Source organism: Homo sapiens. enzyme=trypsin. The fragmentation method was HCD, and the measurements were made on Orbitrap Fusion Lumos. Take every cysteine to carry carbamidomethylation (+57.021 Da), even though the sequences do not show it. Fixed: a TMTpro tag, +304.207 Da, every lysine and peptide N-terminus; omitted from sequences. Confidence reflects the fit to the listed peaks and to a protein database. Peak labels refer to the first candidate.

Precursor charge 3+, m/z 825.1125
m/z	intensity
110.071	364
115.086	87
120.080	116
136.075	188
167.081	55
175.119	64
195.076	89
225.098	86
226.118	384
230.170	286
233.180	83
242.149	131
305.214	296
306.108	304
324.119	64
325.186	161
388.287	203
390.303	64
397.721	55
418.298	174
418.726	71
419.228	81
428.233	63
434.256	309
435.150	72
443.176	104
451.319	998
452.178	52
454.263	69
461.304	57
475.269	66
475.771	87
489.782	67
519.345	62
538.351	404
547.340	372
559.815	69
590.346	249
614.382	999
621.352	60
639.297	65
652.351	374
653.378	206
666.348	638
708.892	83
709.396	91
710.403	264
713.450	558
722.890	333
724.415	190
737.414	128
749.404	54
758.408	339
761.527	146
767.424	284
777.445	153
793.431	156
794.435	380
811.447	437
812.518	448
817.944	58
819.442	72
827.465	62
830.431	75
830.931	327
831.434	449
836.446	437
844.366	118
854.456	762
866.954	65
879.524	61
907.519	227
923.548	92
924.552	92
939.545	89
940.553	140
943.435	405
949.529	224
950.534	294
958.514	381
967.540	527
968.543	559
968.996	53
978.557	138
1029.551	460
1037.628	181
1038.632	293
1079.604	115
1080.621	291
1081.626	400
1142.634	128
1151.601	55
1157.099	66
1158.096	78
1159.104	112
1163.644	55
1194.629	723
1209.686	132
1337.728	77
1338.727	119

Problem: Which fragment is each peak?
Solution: H immonium (110.071), F immonium (120.080), int GLA (242.149), cleaved tag (305.214), a1 (390.303), b1 (418.298), int LAFS (419.228), y1 (451.319), y2 (538.351), b3 (590.346), y3 (653.378), b10^2 (666.348), b11^2 (722.890), y4 (724.415), b4 (737.414), b12-H2O^2 (749.404), b12^2 (758.408), y5-H2O (793.431), b5 (794.435), y5 (811.447), precursor-NH3^3 (819.442), a6 (879.524), b6 (907.519), y6 (958.514), b7 (978.557), y7 (1029.551), b8 (1079.604), y8 (1142.634), b9 (1194.629)

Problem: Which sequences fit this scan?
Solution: IGDFGLATDHLAFSADSK
Conf.: 0.99

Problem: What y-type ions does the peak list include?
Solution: y1, y2, y3, y4, y5, y6, y7 and y8.

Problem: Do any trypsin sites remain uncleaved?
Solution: None were missed.

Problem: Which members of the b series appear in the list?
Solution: b1, b3, b4, b5, b6, b7, b8, b9, b10, b11 and b12.